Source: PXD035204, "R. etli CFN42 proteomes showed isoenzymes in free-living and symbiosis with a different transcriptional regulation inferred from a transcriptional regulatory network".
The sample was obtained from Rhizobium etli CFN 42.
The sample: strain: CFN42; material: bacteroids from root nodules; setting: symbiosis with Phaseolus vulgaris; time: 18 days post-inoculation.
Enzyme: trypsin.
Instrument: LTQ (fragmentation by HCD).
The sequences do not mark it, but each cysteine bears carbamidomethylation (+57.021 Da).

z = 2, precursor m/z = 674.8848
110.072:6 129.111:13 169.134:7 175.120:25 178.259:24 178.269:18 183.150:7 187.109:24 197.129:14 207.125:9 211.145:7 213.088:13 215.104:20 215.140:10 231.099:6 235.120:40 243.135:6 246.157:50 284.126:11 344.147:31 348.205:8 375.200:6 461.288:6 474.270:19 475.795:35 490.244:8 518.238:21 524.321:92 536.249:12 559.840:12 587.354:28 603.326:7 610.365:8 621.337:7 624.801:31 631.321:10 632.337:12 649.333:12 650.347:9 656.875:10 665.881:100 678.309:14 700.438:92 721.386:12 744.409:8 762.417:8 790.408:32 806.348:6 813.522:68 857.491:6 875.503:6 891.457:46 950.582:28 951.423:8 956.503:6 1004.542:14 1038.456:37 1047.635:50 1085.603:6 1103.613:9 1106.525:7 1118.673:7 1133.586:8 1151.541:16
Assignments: 175.120 (y_1), 246.157 (y_2), 375.200 (y_3), 474.270 (y_4), 587.354 (y_5), 700.438 (y_6), 813.522 (y_7), 950.582 (y_8), 475.795 (y_8^2+), 1047.635 (y_9), 524.321 (y_9^2+), 1118.673 (y_10), 559.840 (y_10^2+), 610.365 (y_11^2+), 231.099 (b_2), 536.249 (b_5), 649.333 (b_6), 762.417 (b_7), 875.503 (b_8), 1103.613 (b_10), 213.088 (b_2-H2O), 284.126 (b_3-H2O), 518.238 (b_5-H2O), 631.321 (b_6-H2O), 744.409 (b_7-H2O), 857.491 (b_8-H2O), 1085.603 (b_10-H2O), 621.337 (a_6), 665.881 (parent-H2O^2+), 207.125 (int(PH-CO)), 235.120 (int(PH)), 348.205 (int(PHI)), 461.288 (int(PHIL)), 110.072 (imm. H)
Best match: ETAPHILIVEAR (99%)
Modifications: none; Molecular formula: C60H101N17O18; Monoisotopic mass: 1347.7510 Da; Precursor mass error: +3.0 ppm; Explained intensity: 64%; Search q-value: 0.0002
Looks chimeric with: VPLSCLTSAEDR, charge 2, m/z 674.33; its peaks: 197.129 (b_2), 678.309 (y_6), 951.423 (y_8), 1038.456 (y_9), 1151.541 (y_10)